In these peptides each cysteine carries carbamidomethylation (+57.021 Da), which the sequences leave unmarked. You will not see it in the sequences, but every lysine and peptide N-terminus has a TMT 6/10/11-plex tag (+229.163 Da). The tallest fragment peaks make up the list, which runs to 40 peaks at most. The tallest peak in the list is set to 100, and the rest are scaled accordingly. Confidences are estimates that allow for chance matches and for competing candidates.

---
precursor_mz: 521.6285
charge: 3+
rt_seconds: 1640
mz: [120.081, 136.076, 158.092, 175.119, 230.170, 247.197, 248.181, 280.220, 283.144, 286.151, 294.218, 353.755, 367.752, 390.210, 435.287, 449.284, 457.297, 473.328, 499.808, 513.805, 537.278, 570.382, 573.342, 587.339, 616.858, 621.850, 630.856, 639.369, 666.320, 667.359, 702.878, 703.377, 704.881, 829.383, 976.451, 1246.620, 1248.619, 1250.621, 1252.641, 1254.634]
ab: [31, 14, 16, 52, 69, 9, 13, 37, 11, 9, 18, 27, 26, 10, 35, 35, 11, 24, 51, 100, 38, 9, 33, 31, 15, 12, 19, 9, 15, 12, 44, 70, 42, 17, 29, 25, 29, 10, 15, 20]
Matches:
1) KFYEFSQR (0.99)
Modifications: only the fixed ones
Formula: C68[13C]8H113N15[15N]2O18
Error: -1.4 ppm
Bond coverage: 7 of 7
Taxon: Rattus norvegicus
Precursor neutral mass: 1561.864 Da
Fragment assignments:
- 120.08: Imm-F
- 136.08: Imm-Y
- 158.09: y1-NH3
- 175.12: y1
- 230.17: tag ion
- 286.15: y2-NH3
- 294.22: b1^2
- 367.75: b2^2
- 390.21: y3
- 449.28: b3^2
- 513.81: b4^2
- 537.28: y4
- 587.34: b5^2
- 621.85: b6-H2O^2
- 630.86: b6^2
- 666.32: y5
- 829.38: y6
- 976.45: y7

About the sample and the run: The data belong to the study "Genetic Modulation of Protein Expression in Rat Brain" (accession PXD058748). The sample under study is from Rattus norvegicus. The sample: material: whole brain. Digestion enzyme: trypsin. Instrument = Orbitrap Fusion; fragmentation = HCD.